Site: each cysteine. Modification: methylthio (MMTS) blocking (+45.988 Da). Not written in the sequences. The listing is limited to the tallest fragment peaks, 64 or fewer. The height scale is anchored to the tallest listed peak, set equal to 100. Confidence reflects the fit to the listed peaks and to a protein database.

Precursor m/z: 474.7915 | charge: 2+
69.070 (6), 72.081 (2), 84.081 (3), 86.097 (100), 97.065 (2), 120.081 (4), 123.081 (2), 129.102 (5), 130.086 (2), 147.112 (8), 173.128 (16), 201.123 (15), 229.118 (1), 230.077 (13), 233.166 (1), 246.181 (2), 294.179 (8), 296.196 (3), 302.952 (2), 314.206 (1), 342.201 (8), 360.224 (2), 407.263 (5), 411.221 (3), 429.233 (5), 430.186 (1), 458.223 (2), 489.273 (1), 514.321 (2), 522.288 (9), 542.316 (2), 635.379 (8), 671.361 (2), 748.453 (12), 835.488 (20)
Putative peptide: ISLLDLFK (confidence 99%)
Mods: none
Formula: C46H77N9O12
Monoisotopic mass: 947.5692 Da
Matched intensity: 85%
Species: Saccharomyces cerevisiae
Ion assignments:
- immonium K-NH3, 84.08
- immonium L/I, 86.10
- immonium F, 120.08
- y1-H2O, 129.10
- y1-NH3, 130.09
- y1, 147.11
- a2, 173.13
- b2, 201.12
- internal-LD, 229.12
- y2, 294.18
- b3-H2O, 296.20
- b3, 314.21
- internal-LLD, 342.20
- y3, 407.26
- internal-SLLD, 429.23
- a5, 514.32
- y4, 522.29
- b5, 542.32
- y5, 635.38
- y6, 748.45
- y7, 835.49

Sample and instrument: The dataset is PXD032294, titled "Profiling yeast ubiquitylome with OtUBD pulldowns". Taxon: Saccharomyces cerevisiae. The sample: material: whole cell lysate, affinity pulldown eluate; medium: YPD; time: mid-exponential phase. Enzymatic digestion was performed using trypsin. Recorded on Q Exactive.